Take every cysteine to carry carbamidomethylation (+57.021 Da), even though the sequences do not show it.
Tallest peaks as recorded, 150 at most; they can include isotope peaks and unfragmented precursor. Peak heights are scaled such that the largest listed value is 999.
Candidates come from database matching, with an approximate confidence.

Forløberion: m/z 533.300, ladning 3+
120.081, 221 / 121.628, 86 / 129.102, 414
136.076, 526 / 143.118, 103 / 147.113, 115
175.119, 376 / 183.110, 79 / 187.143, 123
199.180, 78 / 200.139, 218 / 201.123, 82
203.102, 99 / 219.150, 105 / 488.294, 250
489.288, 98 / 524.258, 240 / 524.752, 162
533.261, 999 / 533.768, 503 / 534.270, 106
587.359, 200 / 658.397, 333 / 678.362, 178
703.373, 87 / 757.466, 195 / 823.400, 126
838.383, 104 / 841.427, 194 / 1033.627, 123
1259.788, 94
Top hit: KLYCIYVAVGQKR
Certainty: 99%
Chemical formula: C73H120N20O18S | Intensity explained: 34% | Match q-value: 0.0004 | Observed mass: 1596.878 Da | Order taken from the database: K1-I5, G10-K12
Ions assigned: immonium Y = 136.076, y(1) = 175.119, y(4) = 488.294, y(5) = 587.359, y(6) = 658.397, b(5) = 678.362, y(7) = 757.466, b(6) = 841.427

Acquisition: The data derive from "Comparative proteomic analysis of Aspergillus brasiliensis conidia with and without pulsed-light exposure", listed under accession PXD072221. Organism of origin: Aspergillus brasiliensis CBS 101740. The sample: strain: CBS 101740; material: conidia; treatment: untreated control; dose: 0 J/cm2. The protease here was trypsin. Measured on Q Exactive HF.